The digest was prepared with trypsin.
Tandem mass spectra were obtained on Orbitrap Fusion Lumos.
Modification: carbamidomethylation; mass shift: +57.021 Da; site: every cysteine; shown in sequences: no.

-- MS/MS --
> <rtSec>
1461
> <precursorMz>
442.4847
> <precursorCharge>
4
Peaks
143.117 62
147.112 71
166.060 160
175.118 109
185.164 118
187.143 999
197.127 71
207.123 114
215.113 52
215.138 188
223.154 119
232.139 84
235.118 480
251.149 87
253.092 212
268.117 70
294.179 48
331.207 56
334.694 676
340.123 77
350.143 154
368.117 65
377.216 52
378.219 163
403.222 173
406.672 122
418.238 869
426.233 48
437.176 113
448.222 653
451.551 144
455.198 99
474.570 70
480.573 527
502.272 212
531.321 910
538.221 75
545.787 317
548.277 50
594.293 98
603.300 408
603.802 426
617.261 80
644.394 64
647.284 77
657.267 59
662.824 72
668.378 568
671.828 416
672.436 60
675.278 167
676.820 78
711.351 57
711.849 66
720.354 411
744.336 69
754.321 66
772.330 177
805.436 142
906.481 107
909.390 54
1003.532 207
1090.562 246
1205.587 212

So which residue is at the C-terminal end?
Arginine, written R.

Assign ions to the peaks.
175.118: y1 +R, 232.139: y2 +G, 331.207: y3 +V, 418.238: y4 +S, 531.321: y5 +I, 668.378: y6 +H, 334.694: y6++, 805.436: y7 +H, 403.222: y7++, 906.481: y8 +T, 1003.532: y9 +P, 502.272: y9++, 1090.562: y10 +S, 545.787: y10++, 1205.587: y11 +D, 603.300: y11++, 671.828: y12++ +H, 448.222: y12+++, 720.354: y13++ +P, 480.573: y13+++, 215.138: b2 +IT, 215.113: y2-NH3, 594.293: y11-H2O++, 662.824: y12-H2O++, 711.351: y13-H2O++, 711.849: y13-NH3++, 197.127: b2-H2O, 187.143: a2, 207.123: int(PH-CO), 223.154: int(HI-CO), 235.118: int(PH), 251.149: int(HI), 253.092: int(HD), 340.123: int(HDS), 350.143: int(PHD), 437.176: int(PHDS), 603.802: y11++ isotope

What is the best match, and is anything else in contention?
ITLPHDSPTHHISVGR - 99%